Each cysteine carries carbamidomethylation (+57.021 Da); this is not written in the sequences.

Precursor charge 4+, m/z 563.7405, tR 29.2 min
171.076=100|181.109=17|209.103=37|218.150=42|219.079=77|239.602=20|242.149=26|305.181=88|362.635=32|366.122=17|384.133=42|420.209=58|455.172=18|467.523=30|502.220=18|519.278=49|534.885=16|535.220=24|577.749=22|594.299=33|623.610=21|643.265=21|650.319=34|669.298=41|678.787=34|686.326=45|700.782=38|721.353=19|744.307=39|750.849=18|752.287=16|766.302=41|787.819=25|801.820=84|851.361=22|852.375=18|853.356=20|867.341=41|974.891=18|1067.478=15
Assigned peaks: int HA-CO = 181.109; int HA = 209.103; y2 = 218.150; a2 = 219.079; y3 = 305.181; b3-H2O = 366.122; b3 = 384.133; y4 = 420.209; b4 = 455.172; b11³⁺ = 467.523; y17⁴⁺ = 502.220; y5 = 519.278; b13³⁺ = 534.885; b13³⁺ iso1 = 535.220; y16³⁺ = 623.610; y6 = 650.319; y17³⁺ = 669.298; y12²⁺ = 686.326; b11²⁺ = 700.782; y7 = 721.353; y13²⁺ = 750.849; b12²⁺ = 766.302; b13²⁺ = 801.820; b14²⁺ = 867.341
Possible peptides:
  DMHACHEHRPEMAMVDSAK (confidence 0.99)
PTMs: only the fixed ones
Molecular formula: C90H142N30O30S4
Calculated monoisotopic mass: 2250.9391 Da
Error: -2.8 ppm
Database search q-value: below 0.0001
Protein: Isocitrate dehydrogenase [NADP] (icdA, Q1LGX5)
Location: 320-338
Observed mass: 2250.933 Da
Order not fixed by the main ion series: D1-M2, C5-H6, H8-E11, A18-K19

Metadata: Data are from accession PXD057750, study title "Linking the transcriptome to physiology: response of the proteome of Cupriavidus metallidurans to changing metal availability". Sample from Cupriavidus metallidurans CH34. The sample: medium: Tris-buffered mineral salt medium with sodium gluconate. Proteolytic enzyme: trypsin. For these measurements the instrument was Orbitrap Exploris 480 and fragmentation was done by HCD.